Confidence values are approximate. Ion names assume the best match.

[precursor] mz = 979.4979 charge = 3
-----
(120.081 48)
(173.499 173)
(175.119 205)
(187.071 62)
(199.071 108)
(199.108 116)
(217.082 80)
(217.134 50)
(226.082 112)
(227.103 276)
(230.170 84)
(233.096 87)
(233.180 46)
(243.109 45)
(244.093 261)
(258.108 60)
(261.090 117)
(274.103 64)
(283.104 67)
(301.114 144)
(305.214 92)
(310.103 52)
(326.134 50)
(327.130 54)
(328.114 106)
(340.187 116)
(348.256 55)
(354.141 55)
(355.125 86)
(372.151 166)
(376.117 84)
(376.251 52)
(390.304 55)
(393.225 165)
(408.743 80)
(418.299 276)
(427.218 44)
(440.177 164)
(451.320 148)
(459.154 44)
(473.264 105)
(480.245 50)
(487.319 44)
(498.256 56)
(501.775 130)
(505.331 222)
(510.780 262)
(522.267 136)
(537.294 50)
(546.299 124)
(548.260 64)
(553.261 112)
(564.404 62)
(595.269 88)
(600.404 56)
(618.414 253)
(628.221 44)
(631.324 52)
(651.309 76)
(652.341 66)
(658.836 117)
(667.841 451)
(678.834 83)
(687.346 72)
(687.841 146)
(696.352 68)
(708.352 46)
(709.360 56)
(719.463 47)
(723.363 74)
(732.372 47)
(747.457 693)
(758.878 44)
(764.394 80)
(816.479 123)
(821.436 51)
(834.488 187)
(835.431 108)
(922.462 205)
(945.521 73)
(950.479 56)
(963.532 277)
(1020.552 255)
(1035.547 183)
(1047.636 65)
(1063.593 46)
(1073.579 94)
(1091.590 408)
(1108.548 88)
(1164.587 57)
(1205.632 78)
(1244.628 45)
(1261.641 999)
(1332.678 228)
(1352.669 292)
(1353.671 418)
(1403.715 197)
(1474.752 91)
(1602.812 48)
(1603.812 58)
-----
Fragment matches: y1 (175.119), y3 (393.225), y4 (522.267), y5 (651.309), y6 (764.394), y7 (835.431), y8 (922.462), y9 (1035.547), y10 (1164.587), y11 (1261.641), y11++ (631.324), y12 (1332.678), y13 (1403.715), y14 (1474.752), y16 (1602.812), b1 (418.299), b2 (505.331), b3 (618.414), b4 (747.457), b5 (834.488), b6 (963.532), b7 (1020.552), b8 (1091.590), b9 (1205.632), b2-H2O (487.319), b3-H2O (600.404), b5-H2O (816.479), b6-H2O (945.521), b8-H2O (1073.579), a1 (390.304), a4 (719.463), a8 (1063.593), internal EG (187.071), internal ES-H2O (199.071), internal PE-CO (199.108), internal ES (217.082), internal NE-H2O (226.082), internal PE (227.103), internal GAN (243.109), internal NE (244.093), internal EGA (258.108), internal SEG (274.103), internal NEG-H2O (283.104), internal NEG (301.114), internal PEL (340.187), internal EGAN (372.151), internal PELS (427.218), internal PELSA (498.256), immonium F (120.081), tag ion (305.214), y16 iso1 (1603.812)
What it could be: {"[TMTpro]-LSLESEGANEGAAAAPELSALEEAFR": "confident, 99%"}
Modified residues: a TMTpro tag on the N-terminus | Monoisotopic mass: 2935.4736 Da | Matched intensity: 62% | Bond coverage: 23 of 25 | From protein: Tubulin polymerization-promoting protein (Tppp, D3ZQL7) | Residues: 30-55 | Species: Rattus norvegicus | Precursor neutral mass: 2935.472 Da | Order taken from the database: G11-A12, A24-F25

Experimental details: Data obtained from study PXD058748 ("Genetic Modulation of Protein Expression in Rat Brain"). The sample was taken from Rattus norvegicus. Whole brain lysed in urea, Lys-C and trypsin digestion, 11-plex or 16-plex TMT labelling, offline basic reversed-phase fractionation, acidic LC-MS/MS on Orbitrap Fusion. Digestion of the proteins employed trypsin. Instrument used: Orbitrap Fusion. Fragmentation used: HCD.